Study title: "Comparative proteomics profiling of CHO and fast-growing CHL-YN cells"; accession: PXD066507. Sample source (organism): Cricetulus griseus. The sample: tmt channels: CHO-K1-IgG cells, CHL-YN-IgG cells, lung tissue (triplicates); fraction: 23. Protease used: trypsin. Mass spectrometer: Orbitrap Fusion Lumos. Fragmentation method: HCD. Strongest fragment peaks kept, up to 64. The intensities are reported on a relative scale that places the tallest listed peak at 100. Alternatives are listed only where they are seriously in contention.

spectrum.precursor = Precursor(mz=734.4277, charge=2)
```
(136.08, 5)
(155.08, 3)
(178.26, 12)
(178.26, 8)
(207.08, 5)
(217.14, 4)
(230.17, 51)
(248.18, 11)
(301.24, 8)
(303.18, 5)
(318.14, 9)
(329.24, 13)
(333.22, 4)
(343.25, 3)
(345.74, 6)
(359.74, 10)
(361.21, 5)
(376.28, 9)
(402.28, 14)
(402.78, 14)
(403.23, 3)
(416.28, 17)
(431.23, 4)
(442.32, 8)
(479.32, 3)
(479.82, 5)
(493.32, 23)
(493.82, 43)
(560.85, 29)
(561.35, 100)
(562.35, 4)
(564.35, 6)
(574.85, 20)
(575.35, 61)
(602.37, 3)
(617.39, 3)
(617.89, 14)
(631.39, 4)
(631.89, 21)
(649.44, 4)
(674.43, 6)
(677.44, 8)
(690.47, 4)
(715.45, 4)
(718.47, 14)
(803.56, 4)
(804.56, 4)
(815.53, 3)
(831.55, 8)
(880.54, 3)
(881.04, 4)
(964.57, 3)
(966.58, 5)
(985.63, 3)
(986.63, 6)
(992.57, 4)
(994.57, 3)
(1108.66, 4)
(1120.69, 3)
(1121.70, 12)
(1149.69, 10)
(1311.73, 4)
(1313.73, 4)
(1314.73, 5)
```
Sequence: (tmt)-MK(tmt)LPGYLMG (90%)
Mods: a TMT 6/10/11-plex tag on the N-terminus and a TMT 6/10/11-plex tag on K2; Molecular formula: C62[13C]8H116N12[15N]2O15S2; Calculated monoisotopic mass: 1466.8395 Da; Precursor mass error: +0.9 ppm; Intensity explained: 22%; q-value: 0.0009; Protein: Oligosaccharyltransferase complex subunit (Ostc, A0A8C2LXK8); Location: 141-149; Measured neutral mass: 1466.841 Da; Residues whose order the peaks leave open: P4-G5, M8-G9
Annotation:
207.08  y2
361.21  b1
718.47  b2
831.55  b3
985.63  b5
493.32  b5²⁺
574.85  b6²⁺
631.39  b7²⁺
333.22  a1
690.47  a2
803.56  a3
136.08  imm(Y)
230.17  tag ion
804.56  a3+i